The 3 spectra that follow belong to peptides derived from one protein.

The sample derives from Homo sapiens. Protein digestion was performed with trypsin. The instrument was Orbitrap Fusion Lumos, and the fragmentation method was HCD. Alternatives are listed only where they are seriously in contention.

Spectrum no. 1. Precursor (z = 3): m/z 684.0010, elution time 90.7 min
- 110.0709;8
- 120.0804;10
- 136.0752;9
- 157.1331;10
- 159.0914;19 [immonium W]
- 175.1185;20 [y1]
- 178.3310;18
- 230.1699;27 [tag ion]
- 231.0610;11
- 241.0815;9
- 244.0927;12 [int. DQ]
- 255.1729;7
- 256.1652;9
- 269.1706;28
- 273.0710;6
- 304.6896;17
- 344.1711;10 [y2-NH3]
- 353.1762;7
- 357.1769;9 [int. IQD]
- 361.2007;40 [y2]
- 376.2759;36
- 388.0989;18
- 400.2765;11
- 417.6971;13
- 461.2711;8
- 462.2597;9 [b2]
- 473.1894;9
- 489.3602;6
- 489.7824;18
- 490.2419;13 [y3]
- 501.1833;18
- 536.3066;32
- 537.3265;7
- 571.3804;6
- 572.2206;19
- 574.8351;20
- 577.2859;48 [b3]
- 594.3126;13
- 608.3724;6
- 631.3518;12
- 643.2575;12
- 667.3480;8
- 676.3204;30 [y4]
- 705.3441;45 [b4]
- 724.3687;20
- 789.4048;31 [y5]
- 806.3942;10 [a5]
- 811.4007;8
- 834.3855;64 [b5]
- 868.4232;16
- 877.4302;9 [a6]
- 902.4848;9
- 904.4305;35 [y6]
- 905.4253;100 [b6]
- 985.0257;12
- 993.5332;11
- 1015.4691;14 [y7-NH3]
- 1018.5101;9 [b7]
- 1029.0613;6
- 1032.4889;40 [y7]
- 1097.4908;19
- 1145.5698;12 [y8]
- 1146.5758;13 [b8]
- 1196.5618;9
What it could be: {"(tmt)-MTDQEAIQDLWQ(deam)WR": "99%"}

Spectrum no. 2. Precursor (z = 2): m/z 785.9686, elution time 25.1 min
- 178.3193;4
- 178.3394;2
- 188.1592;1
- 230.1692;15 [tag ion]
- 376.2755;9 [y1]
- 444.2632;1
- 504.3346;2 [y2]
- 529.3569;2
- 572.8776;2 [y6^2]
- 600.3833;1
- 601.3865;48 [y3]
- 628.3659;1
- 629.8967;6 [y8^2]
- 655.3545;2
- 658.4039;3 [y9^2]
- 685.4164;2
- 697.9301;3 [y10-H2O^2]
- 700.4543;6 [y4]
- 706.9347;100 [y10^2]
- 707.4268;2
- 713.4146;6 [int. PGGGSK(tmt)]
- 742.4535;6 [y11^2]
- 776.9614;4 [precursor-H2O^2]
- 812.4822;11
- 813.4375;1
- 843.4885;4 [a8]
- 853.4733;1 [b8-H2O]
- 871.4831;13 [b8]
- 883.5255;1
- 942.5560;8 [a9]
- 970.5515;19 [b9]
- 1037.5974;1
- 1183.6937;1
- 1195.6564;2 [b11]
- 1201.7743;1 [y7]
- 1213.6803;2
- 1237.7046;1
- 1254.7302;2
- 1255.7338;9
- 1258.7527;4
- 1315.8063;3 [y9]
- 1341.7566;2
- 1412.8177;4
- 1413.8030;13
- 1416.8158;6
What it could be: {"SAPGGGSK(tmt)VPQK(tmt)": "99%"}

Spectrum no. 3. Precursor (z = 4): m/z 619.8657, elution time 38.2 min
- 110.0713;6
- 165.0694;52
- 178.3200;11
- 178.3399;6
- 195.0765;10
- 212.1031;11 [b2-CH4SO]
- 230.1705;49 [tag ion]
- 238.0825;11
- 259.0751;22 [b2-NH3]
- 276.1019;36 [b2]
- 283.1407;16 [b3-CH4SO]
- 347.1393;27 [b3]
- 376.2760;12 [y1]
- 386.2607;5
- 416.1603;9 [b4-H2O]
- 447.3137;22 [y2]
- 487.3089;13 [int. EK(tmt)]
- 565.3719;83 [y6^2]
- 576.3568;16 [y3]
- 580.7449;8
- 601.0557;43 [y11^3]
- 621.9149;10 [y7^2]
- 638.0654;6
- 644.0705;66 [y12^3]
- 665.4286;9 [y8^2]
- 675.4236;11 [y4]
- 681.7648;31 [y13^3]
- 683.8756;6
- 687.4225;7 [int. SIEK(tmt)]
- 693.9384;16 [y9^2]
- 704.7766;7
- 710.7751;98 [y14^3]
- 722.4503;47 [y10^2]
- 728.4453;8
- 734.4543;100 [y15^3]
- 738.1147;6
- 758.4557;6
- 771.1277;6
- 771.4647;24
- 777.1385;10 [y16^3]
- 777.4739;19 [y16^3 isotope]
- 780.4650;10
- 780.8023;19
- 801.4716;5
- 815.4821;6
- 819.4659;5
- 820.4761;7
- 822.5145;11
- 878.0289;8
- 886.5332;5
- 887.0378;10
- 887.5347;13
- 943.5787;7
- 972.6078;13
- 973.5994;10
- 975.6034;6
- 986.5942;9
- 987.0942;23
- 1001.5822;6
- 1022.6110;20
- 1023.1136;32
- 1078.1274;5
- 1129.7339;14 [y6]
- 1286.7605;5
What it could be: {"M(ox)QASIEK(tmt)GGSLPK(tmt)VEAK(tmt)": "99%"}

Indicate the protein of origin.
Nucleophosmin (NPM1, P06748).

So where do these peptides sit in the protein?
SAPGGGSKVPQK (143-154), MQASIEKGGSLPKVEAK (251-267), MTDQEAIQDLWQWR (278-291).

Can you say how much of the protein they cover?
Residues covered: 43; residues in the protein: 294; coverage: 15%.